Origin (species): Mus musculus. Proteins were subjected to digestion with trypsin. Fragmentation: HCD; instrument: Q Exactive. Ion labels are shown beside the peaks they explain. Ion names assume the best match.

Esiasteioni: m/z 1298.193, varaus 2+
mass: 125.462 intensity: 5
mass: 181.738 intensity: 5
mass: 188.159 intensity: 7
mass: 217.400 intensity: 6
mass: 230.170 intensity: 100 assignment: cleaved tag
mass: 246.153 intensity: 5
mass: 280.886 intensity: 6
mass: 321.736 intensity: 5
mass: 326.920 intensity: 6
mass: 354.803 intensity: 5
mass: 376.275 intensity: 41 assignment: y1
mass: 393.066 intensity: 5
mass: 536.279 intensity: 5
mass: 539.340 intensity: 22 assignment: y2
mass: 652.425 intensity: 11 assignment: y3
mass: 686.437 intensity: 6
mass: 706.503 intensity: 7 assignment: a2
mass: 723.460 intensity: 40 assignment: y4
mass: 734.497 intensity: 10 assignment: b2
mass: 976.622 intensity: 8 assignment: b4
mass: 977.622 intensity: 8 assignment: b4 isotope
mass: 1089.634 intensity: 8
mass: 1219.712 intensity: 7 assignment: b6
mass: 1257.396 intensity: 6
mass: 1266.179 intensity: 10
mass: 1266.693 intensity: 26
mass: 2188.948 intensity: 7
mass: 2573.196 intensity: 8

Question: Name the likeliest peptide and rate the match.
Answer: (+229.16)-FK(+229.16)LEENYNM(+15.99)NDALYK(+229.16)
Conf.: almost certain, 99%
Also possible: none found

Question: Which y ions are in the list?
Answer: y1, y2, y3 and y4.

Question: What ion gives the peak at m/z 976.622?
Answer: The ion at m/z 976.622 is b4, corresponding to the first 4 residues (FKLE), charge 1+.

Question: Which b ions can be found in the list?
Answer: b2, b4 and b6.

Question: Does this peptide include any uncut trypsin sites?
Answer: It contains 1, located after K2.